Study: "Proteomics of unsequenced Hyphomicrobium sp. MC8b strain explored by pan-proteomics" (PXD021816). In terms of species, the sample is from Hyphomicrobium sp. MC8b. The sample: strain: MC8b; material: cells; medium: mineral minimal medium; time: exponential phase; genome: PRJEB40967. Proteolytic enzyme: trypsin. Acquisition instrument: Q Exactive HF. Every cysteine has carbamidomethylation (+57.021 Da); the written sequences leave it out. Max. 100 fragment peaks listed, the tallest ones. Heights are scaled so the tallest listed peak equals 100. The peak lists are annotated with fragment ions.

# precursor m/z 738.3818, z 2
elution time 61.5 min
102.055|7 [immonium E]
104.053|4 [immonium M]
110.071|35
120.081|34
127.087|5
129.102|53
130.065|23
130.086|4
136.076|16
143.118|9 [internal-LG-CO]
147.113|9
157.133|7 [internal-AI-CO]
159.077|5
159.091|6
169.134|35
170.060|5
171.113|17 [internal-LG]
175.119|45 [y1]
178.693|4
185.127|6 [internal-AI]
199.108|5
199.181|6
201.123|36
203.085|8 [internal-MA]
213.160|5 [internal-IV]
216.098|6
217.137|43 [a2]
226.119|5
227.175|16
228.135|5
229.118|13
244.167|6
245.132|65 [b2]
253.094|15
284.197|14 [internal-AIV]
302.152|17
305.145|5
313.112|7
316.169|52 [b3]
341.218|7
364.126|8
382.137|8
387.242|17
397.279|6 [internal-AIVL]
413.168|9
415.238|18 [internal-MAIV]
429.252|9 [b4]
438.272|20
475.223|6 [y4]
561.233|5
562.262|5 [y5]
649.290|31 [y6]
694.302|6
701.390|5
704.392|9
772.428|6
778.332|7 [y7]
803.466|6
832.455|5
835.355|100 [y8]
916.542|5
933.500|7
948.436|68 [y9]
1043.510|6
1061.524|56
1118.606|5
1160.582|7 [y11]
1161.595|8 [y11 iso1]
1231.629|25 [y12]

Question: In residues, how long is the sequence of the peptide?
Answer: Residue count: 14.

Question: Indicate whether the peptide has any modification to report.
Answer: Nope.

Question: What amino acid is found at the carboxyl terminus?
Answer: R (arginine).

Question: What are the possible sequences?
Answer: LMAIVLGESSGNER
How sure: 0.99
Probably mixed in: QSDVMIVAGTLTNK (2+), giving y1 (147.113), b2 (216.098), b5 (561.233), y7 (704.392), y8 (803.466), y9 (916.542)